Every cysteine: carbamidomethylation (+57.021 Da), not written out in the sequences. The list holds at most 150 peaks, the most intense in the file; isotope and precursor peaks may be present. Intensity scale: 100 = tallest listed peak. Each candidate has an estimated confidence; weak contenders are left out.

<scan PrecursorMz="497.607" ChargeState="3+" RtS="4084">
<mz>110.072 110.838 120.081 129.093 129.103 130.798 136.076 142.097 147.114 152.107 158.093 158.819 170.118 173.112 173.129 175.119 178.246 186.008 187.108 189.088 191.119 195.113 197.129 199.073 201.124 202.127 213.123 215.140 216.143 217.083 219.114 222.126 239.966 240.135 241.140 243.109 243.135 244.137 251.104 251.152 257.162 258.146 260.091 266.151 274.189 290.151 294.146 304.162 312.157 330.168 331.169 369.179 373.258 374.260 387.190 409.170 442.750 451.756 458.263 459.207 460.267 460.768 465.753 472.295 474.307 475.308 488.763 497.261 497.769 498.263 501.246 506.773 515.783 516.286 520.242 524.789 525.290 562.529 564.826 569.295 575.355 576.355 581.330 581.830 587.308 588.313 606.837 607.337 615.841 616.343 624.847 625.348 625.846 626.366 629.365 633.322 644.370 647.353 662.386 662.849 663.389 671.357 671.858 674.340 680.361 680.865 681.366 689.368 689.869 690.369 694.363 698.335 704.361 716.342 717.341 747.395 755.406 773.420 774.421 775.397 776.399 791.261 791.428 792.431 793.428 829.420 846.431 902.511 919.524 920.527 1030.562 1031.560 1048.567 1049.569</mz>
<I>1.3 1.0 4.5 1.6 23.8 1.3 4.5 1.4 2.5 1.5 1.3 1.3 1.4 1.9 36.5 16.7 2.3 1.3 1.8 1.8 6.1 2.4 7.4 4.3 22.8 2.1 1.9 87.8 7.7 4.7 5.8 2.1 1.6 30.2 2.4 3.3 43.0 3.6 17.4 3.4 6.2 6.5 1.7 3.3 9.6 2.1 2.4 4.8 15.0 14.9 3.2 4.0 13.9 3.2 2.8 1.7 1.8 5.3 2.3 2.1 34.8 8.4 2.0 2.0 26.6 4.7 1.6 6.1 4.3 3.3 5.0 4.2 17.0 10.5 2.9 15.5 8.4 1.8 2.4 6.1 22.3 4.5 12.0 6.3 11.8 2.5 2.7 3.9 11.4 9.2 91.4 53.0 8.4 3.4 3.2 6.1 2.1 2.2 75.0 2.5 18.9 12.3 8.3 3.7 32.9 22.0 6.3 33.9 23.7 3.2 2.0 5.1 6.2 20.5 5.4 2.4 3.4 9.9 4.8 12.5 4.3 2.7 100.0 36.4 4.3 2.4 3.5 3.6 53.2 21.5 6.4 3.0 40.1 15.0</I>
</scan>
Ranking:
* LESIEKESTTVVR: possible, 50%
* LESLEKESTTVVR: possible, 50%
The sequence fits with Ile and with Leu.
Marked peaks (best match):
| m/z | ion |
|---|---|
| 158.093 | y1-NH3 |
| 173.129 | int SI-CO |
| 175.119 | y1 |
| 189.088 | int ST |
| 199.073 | int ES-H2O |
| 201.124 | int SI |
| 202.127 | int SI iso1 |
| 215.140 | a2 |
| 216.143 | a2 iso1 |
| 217.083 | int ES |
| 240.135 | int EK-H2O |
| 241.140 | int EK-H2O iso1 |
| 243.135 | b2 |
| 244.137 | b2 iso1 |
| 257.162 | y2-NH3 |
| 258.146 | int EK |
| 274.189 | y2 |
| 312.157 | b3-H2O |
| 330.168 | b3 |
| 331.169 | b3 iso1 |
| 369.179 | int EKE-H2O |
| 373.258 | y3 |
| 374.260 | y3 iso1 |
| 387.190 | int EKE |
| 451.756 | y8-NH3++ |
| 458.263 | int SIEK |
| 460.267 | y8++ |
| 460.768 | y8++ iso1 |
| 474.307 | y4 |
| 475.308 | y4 iso1 |
| 515.783 | y9-H2O++ |
| 516.286 | y9-H2O++ iso1 |
| 524.789 | y9++ |
| 525.290 | y9++ iso1 |
| 575.355 | y5 |
| 576.355 | y5 iso1 |
| 581.330 | y10++ |
| 581.830 | y10++ iso1 |
| 615.841 | y11-H2O++ |
| 616.343 | y11-H2O++ iso1 |
| 624.847 | y11++ |
| 625.348 | y11++ iso1 |
| 625.846 | y11++ iso2 |
| 644.370 | y6-H2O |
| 662.386 | y6 |
| 663.389 | y6 iso1 |
| 680.361 | y12-H2O++ |
| 680.865 | y12-H2O++ iso1 |
| 681.366 | y12-H2O++ iso2 |
| 689.368 | y12++ |
| 689.869 | y12++ iso1 |
| 690.369 | y12++ iso2 |
| 773.420 | y7-H2O |
| 774.421 | y7-H2O iso1 |
| 791.428 | y7 |
| 792.431 | y7 iso1 |
| 793.428 | y7 iso2 |
| 919.524 | y8 |
| 920.527 | y8 iso1 |
| 1030.562 | y9-H2O |
| 1031.560 | y9-H2O iso1 |
| 1048.567 | y9 |
| 1049.569 | y9 iso1 |

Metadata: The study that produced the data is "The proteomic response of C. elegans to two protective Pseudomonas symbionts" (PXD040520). Biological source: Caenorhabditis elegans. Experimental condition: material: whole body; genotype: wild type; treatment: Pseudomonas lurida MYb11; time: 12 h post L4 (young adult); medium: peptone-free medium plates. Proteins were cut into peptides with trypsin. Data were collected with HCD fragmentation on Orbitrap Fusion Lumos.